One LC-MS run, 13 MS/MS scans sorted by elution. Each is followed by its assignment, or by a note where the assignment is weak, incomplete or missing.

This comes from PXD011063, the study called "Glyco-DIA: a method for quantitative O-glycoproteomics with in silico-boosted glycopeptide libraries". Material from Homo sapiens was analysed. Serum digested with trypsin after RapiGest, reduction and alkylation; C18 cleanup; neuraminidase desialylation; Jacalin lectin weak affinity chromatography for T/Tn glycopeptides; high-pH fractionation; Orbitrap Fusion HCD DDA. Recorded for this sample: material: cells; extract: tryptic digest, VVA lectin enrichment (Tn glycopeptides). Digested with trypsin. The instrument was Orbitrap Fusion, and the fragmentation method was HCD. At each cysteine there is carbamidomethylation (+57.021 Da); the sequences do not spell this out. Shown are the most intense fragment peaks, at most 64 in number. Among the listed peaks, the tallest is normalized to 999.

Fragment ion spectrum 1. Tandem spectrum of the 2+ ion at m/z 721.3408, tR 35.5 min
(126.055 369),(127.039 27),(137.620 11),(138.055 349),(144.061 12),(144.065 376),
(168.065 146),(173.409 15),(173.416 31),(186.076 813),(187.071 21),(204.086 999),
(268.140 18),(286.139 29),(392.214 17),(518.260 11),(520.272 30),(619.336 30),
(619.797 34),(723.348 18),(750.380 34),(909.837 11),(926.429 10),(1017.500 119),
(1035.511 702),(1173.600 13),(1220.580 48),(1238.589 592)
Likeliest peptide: EGVMVQTSGK and O-linked sugar of composition HexNAc2 (+406.159 Da), position not fixed by the fragments - 90%
Neutral mass: 1440.667 Da
Labelled peaks:
204.09 HexNAc
186.08 HexNAc-H2O
1035.51 Y0
1238.59 Y1
144.07 HexNAc fragment
138.06 HexNAc fragment
168.07 HexNAc-2H2O
750.38 y7
619.80 Y1(2+)
619.34 y6
520.27 y5
286.14 b3
187.07 b2
392.21 y4
518.26 Y0(2+)

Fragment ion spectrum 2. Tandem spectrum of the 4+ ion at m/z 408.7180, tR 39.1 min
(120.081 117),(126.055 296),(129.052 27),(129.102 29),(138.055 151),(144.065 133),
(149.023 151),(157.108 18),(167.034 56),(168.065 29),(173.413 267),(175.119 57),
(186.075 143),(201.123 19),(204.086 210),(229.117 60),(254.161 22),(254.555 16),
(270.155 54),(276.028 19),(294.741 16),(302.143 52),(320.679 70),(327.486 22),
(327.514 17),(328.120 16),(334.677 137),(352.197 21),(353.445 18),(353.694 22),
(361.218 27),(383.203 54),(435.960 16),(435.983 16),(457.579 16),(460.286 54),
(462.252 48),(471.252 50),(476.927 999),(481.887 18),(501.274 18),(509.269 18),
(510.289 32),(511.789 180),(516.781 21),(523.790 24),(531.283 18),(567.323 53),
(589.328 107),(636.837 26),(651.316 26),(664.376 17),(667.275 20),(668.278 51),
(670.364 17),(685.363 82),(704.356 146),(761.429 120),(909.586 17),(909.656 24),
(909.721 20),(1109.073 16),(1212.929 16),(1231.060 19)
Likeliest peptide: RPEREPPPT[Glycan:O-HexNAc1]PPR - 90%
PTMs: O-linked sugar of composition HexNAc1 on T9
Error: +0.1 ppm
Cleavages seen: 8 of 11
Protein: Protein HEG homolog 1 (HEG1, Q9ULI3)
Neutral mass: 1630.843 Da
Order not fixed by the main ion series: P8-P11
Labelled peaks:
476.93 Y0(3+)
204.09 HexNAc
138.06 HexNAc fragment
186.08 HexNAc-H2O
334.68 b5(2+)
144.07 HexNAc fragment
761.43 y7
175.12 y1
270.16 b4(2+)
383.20 b3
567.32 y5
471.25 b8-18(2+)
168.07 HexNAc-2H2O
651.32 b5-17
636.84 y11(2+)
523.79 y9(2+)
254.16 b2
352.20 y3-17
157.11 y1-18
664.38 y6

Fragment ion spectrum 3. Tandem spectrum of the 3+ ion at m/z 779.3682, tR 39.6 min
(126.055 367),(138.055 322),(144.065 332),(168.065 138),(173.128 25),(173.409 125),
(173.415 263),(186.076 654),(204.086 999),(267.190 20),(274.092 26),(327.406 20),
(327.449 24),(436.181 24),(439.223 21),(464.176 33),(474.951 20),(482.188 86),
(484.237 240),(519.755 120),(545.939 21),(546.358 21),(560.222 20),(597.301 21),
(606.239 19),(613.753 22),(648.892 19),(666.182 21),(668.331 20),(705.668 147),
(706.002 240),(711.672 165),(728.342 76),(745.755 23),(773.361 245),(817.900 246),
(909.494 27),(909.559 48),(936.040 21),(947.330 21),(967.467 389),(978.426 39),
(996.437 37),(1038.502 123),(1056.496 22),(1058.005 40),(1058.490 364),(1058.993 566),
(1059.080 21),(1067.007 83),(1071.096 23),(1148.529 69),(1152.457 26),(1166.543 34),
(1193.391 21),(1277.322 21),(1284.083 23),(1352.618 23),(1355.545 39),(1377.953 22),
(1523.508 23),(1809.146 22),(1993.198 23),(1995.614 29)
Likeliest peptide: none found
Neutral mass: 2335.083 Da

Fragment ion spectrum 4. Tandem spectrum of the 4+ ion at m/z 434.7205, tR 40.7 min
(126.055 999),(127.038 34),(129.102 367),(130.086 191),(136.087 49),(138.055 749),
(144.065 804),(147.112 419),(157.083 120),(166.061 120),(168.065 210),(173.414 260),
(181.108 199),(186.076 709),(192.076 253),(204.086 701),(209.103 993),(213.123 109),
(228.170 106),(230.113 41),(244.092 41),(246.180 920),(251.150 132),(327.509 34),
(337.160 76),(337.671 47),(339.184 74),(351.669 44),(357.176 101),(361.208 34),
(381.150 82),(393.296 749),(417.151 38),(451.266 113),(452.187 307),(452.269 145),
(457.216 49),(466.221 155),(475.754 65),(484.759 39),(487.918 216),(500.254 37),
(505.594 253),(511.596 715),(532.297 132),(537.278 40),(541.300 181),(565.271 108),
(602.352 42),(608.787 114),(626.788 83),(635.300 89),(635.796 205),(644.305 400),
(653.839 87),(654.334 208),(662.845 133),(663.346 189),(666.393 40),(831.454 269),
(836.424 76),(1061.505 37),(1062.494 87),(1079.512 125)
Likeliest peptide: AHQDIHT[Glycan:O-HexNAc1]QLQDVK - 90%
PTMs: O-linked sugar of composition HexNAc1 on T7
Error: -0.5 ppm
Cleavages seen: 10 of 12
Protein: Golgi integral membrane protein 4 (GOLIM4, O00461)
Neutral mass: 1734.853 Da
Order not fixed by the main ion series: T7-Q8, L9-Q10
Labelled peaks:
209.10 b2
246.18 y2
144.07 HexNAc fragment
138.06 HexNAc fragment
511.60 Y0(3+)
186.08 HexNAc-H2O
204.09 HexNAc
147.11 y1
644.31 b11(2+)
129.10 y1-18
452.19 b4
831.45 y7
487.92 y12(3+)
168.07 HexNAc-2H2O
654.33 y11-17(2+)
635.80 b11-17(2+)
181.11 y3(2+)
130.09 y1-17
663.35 y11(2+) M+1
541.30 y9(2+)
466.22 b8(2+)
662.85 y11(2+)
251.15 int IH
532.30 y9-18(2+)
565.27 b5
228.17 y2-18
357.18 int QDI
635.30 b11-18(2+)
653.84 y11-18(2+)
381.15 int HQD
337.16 b3
475.75 y8-18(2+)
457.22 b8-18(2+)
351.67 b6(2+)
602.35 y5
244.09 int QD
230.11 int TQ
537.28 a5
484.76 y8(2+)
361.21 y3

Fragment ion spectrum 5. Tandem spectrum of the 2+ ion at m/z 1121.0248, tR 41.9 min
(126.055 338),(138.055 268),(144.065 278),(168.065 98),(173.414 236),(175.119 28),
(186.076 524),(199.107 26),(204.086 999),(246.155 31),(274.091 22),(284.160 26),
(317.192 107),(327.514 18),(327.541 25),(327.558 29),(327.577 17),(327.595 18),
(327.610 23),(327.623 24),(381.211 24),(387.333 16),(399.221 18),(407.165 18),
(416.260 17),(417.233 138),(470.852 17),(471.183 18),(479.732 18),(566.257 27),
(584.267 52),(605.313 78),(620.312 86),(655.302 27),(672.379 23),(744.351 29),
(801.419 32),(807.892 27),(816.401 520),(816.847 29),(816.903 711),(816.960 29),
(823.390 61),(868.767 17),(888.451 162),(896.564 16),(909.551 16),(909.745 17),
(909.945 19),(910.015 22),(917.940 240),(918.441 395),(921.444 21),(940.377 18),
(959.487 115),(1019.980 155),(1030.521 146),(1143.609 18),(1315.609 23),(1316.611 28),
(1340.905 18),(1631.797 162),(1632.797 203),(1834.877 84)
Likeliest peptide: GQDSTIAASEQQVAAR, carrying O-linked sugar of composition HexNAc3 (+609.238 Da) at an undetermined site - 90%
Neutral mass: 2240.035 Da
Labelled peaks:
204.09 HexNAc
816.90 Y0(2+) M+1
186.08 HexNAc-H2O
816.40 Y0(2+)
918.44 Y1(2+) M+1
144.07 HexNAc fragment
138.06 HexNAc fragment
917.94 Y1(2+)
1632.80 Y0 M+1
1631.80 Y0
888.45 y8
1030.52 y10
959.49 y9
317.19 y3
168.07 HexNAc-2H2O
1834.88 Y1
584.27 b6-18
801.42 y7
246.16 y2
744.35 b8
175.12 y1
1316.61 b13 M+1
655.30 b7-18
672.38 y6
1315.61 b13
471.18 b5-18
1143.61 y11
416.26 y4

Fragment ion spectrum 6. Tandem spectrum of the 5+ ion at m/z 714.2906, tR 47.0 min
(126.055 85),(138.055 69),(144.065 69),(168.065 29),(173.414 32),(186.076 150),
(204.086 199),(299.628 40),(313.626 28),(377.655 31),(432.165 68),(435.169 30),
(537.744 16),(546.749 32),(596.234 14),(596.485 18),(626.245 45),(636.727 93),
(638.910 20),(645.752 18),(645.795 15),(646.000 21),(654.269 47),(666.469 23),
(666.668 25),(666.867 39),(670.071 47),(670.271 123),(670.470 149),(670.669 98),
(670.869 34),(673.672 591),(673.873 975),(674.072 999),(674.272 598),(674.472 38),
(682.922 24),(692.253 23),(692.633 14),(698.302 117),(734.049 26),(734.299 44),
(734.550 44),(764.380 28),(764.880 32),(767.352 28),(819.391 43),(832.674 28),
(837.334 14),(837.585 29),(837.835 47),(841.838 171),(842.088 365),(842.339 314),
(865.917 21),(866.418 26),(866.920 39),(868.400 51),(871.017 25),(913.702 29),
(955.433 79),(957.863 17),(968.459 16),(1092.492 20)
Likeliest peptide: RCDGHQDCQDGRDEANCPTHSTLTCMSR with O-linked sugar of composition HexNAc1 (+203.079 Da); the site is not settled - 90%
Neutral mass: 3566.417 Da
Labelled peaks:
674.07 Y0(5+) M+2
673.87 Y0(5+) M+1
674.27 Y0(5+) M+3
673.67 Y0(5+)
842.09 Y0(4+) M+1
842.34 Y0(4+) M+2
204.09 HexNAc
841.84 Y0(4+)
186.08 HexNAc-H2O
698.30 y18(3+)
636.73 b10(2+)
955.43 y8
144.07 HexNAc fragment
138.06 HexNAc fragment
432.17 b3
868.40 y7
654.27 y5
626.25 b5
546.75 y9(2+)
377.66 b6(2+)
435.17 b7(2+)
913.70 y23(3+)
168.07 HexNAc-2H2O
313.63 b5(2+)
832.67 y21(3+)
767.35 y6
871.02 y22(3+)
692.25 b17(3+)
1092.49 y9
638.91 b16(3+)
957.86 b16(2+)
537.74 y9-18(2+)
645.80 y11(2+)

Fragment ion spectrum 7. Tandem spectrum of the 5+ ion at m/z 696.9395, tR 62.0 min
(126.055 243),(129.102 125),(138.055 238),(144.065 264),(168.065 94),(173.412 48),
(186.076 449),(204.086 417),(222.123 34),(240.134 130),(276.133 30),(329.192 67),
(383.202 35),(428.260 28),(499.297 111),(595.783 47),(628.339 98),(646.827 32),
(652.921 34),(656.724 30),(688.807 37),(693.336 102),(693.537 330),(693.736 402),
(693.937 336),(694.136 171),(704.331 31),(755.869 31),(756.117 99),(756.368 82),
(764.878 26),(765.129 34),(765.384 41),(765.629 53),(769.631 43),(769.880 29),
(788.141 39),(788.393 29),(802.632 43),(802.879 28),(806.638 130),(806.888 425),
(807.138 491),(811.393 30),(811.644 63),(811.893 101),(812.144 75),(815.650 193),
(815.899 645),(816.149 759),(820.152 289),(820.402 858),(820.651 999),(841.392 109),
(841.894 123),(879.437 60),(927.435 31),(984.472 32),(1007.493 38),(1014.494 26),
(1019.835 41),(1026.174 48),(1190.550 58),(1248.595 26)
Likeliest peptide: none found
Neutral mass: 3479.661 Da

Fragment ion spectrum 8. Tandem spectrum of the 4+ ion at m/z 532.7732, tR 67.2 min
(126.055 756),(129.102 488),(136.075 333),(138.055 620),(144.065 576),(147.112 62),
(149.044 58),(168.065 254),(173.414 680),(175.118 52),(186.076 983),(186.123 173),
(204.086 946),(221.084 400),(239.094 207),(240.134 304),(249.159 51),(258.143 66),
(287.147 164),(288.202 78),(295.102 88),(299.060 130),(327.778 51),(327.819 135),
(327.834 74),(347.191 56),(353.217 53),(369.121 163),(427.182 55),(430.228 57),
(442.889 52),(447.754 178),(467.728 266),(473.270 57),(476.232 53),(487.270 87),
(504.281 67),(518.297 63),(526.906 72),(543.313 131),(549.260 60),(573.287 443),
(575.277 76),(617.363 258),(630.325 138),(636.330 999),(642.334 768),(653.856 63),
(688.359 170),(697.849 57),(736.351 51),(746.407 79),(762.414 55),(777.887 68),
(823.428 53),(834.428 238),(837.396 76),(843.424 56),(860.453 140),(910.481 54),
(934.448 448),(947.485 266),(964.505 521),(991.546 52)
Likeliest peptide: EKIETVKYPTYPEAEK with O-linked sugar of composition HexNAc1 (+203.079 Da) (unlocalised) - 90%
Neutral mass: 2127.064 Da
Labelled peaks:
186.08 HexNAc-H2O
204.09 HexNAc
642.33 Y0(3+)
138.06 HexNAc fragment
144.07 HexNAc fragment
129.10 y1-18
934.45 y8
573.29 y5
136.08 imm. Y
240.13 b2-18
467.73 y8(2+)
168.07 HexNAc-2H2O
834.43 y14(2+)
287.15 y5(2+)
487.27 b8-18(2+)
837.40 y7
777.89 y13(2+)
258.14 b2
147.11 y1
549.26 y9(2+)
347.19 y3
427.18 int PEAE
476.23 y4
353.22 b3-18
991.55 b8
736.35 y6

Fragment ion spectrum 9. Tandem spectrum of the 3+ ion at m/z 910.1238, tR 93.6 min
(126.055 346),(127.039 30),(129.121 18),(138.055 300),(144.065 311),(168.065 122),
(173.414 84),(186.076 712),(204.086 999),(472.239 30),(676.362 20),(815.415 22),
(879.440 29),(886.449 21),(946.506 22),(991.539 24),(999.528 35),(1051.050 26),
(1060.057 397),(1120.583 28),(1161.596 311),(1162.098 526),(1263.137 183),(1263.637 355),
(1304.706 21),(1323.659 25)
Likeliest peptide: no confident match
Neutral mass: 2727.350 Da

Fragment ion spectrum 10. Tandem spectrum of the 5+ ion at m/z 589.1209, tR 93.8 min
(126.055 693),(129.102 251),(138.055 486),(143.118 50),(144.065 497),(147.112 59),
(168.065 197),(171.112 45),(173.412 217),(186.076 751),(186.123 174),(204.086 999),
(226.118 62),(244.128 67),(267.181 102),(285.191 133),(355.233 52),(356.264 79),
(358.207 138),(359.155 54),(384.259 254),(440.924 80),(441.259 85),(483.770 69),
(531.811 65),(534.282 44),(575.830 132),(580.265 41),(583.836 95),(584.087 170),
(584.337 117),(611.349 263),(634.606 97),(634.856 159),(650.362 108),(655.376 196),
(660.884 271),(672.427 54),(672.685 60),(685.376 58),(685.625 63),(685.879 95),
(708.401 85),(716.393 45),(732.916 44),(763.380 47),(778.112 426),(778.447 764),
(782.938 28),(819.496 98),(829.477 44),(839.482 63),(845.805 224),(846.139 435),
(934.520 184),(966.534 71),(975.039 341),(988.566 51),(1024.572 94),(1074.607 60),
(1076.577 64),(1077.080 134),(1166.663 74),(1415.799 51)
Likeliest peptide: GKVVPLWHPAHLQTLPVTPNK with O-linked sugar of composition HexNAc3 (+609.238 Da); the site is not settled - 90%
Neutral mass: 2940.568 Da
Labelled peaks:
204.09 HexNAc
778.45 Y0(3+) M+1
186.08 HexNAc-H2O
144.07 HexNAc fragment
138.06 HexNAc fragment
846.14 Y1(3+) M+1
778.11 Y0(3+)
975.04 y17(2+)
384.26 b4
129.10 y1-18
845.81 Y1(3+)
168.07 HexNAc-2H2O
655.38 y6
186.12 b2
584.09 Y0(4+) M+1
634.86 Y1(4+) M+1
358.21 y3
285.19 b3
584.34 Y0(4+) M+2
650.36 y17(3+)
267.18 b3-18
634.61 Y1(4+)
583.84 Y0(4+)
1024.57 y18(2+)
708.40 y13(2+)
356.26 a4
1166.66 Y0(2+)
966.53 y17-17(2+)
244.13 y2-17
839.48 b15(2+)
147.11 y1
1415.80 y13
534.28 int PLWH
782.94 b14(2+)

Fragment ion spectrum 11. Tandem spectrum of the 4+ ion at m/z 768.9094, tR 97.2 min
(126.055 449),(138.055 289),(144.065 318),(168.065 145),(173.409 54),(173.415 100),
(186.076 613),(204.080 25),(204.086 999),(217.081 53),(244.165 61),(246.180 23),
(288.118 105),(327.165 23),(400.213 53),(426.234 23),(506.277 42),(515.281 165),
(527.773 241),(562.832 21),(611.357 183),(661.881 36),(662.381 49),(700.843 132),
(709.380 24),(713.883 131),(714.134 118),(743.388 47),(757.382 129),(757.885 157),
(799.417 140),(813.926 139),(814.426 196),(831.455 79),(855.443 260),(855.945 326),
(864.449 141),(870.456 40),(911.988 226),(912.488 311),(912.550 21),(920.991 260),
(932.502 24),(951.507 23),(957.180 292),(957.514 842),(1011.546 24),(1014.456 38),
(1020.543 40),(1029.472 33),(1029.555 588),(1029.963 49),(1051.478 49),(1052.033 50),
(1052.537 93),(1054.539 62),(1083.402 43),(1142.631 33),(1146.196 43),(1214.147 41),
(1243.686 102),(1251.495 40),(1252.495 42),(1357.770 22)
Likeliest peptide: no reliable match
Neutral mass: 3071.608 Da

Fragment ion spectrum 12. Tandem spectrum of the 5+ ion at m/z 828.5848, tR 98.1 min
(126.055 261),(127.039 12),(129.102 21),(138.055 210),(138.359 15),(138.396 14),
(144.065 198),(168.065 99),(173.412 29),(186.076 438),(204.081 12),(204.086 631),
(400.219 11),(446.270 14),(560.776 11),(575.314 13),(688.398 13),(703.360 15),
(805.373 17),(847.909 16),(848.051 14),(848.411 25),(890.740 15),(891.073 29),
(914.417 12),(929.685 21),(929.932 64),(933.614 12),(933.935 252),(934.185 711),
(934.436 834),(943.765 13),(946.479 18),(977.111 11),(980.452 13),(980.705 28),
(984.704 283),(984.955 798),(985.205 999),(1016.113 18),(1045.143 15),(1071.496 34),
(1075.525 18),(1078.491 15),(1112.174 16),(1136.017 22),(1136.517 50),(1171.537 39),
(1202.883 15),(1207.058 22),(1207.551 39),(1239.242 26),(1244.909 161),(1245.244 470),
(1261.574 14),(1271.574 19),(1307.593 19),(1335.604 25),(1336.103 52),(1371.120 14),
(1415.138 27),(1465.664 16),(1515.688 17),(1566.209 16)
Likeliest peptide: KAEATTTTTSAGAEAAEGQFDRYYHEEELESALR + O-linked sugar of composition HexNAc2 (+406.159 Da) (site open) - 90%
Neutral mass: 4137.888 Da
Labelled peaks:
985.21 Y1(4+) M+2
934.44 Y0(4+) M+2
984.96 Y1(4+) M+1
934.19 Y0(4+) M+1
204.09 HexNAc
1245.24 Y0(3+) M+1
186.08 HexNAc-H2O
984.70 Y1(4+)
933.94 Y0(4+)
138.06 HexNAc fragment
144.07 HexNAc fragment
1244.91 Y0(3+)
168.07 HexNAc-2H2O
1336.10 y23(2+) M+1
1136.52 y18(2+) M+1
1171.54 y19(2+)
1207.55 y20(2+) M+1
1071.50 y17(2+)
891.07 y23(3+) M+1
1335.60 y23(2+)
848.41 y13(2+) M+1
1207.06 y20(2+)
1136.02 y18(2+)
1271.57 y21(2+)
946.48 y8
1075.53 y9
1515.69 y27(2+)
847.91 y13(2+)
1566.21 y28(2+)
703.36 b7
890.74 y23(3+)
446.27 y4
848.05 y21(3+)
1371.12 y24(2+)
575.31 y5
688.40 y6
914.42 y24(3+)
977.11 y26(3+)
400.22 b4
560.78 b12(2+)

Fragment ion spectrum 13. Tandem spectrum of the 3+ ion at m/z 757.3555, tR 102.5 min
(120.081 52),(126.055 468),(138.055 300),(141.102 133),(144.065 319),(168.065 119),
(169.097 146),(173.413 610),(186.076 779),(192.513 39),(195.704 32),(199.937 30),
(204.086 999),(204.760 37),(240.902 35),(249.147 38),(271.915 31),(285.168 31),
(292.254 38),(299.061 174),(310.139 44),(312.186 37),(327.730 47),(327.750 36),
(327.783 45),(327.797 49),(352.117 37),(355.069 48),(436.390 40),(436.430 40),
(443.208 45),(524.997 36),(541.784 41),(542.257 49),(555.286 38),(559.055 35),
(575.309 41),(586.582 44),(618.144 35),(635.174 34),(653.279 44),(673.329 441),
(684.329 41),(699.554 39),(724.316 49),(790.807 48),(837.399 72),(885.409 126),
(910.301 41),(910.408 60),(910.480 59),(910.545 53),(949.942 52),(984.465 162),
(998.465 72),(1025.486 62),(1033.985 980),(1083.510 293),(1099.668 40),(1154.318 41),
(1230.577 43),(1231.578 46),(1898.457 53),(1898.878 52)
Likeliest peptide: APPDDLDLFPT[Glycan:O-HexNAc1]PDPHYEK - 90%
PTMs: O-linked sugar of composition HexNAc1 on T11
Error: +0.9 ppm
Cleavages seen: 7 of 17
Protein: Heparan-sulfate 6-O-sulfotransferase 1 (HS6ST1, O60243)
Neutral mass: 2269.045 Da
Order not fixed by the main ion series: P3-D7, P10-T11, P12-D13, P14-K18
Labelled peaks:
204.09 HexNAc
1033.99 Y0(2+)
186.08 HexNAc-H2O
673.33 y5
144.07 HexNAc fragment
138.06 HexNAc fragment
1083.51 y9
984.47 b9
169.10 b2
141.10 a2
885.41 y7
168.07 HexNAc-2H2O
998.47 y17(2+)
837.40 b8
949.94 y16(2+)
120.08 imm. F
1898.88 y16
724.32 b7
542.26 y9(2+)
1231.58 y10 M+1
443.21 y7(2+)
310.14 int PPD
653.28 int PPDDLD
1230.58 y10